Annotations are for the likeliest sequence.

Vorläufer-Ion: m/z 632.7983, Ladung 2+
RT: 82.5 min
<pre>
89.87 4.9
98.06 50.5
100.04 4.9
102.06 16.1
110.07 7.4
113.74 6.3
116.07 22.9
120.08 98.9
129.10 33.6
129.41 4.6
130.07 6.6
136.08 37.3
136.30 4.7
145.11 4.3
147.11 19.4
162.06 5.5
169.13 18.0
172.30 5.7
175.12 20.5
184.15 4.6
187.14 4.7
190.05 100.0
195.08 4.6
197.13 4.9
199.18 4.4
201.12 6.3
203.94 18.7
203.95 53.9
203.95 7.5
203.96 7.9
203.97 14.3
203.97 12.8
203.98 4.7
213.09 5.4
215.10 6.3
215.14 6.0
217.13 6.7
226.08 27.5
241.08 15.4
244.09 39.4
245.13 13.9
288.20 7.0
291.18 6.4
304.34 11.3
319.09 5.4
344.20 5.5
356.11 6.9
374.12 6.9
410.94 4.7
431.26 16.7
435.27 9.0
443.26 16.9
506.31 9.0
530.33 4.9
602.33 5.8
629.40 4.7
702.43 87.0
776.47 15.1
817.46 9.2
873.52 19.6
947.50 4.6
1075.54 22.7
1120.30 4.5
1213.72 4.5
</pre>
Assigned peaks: {"175.12": "y1", "288.20": "y2", "435.27": "y3", "506.31": "y4", "702.43": "y6", "817.46": "y7", "1075.54": "y9", "190.05": "b1", "319.09": "b2", "162.06": "a1", "356.11": "int(EED-H2O)", "374.12": "int(EED)", "102.06": "immonium E", "120.08": "immonium F"}
Candidates:
  (ac)-M(ox)EEDPVAFLR (99%)
Molecular formula: C55H85N13O19S
Error: +1.2 ppm
Bond coverage: 8 of 9
Measured neutral mass: 1263.582 Da
Order not shown by the fragments: P5-V6

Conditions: Digestion was done with trypsin. Instrument | Q Exactive.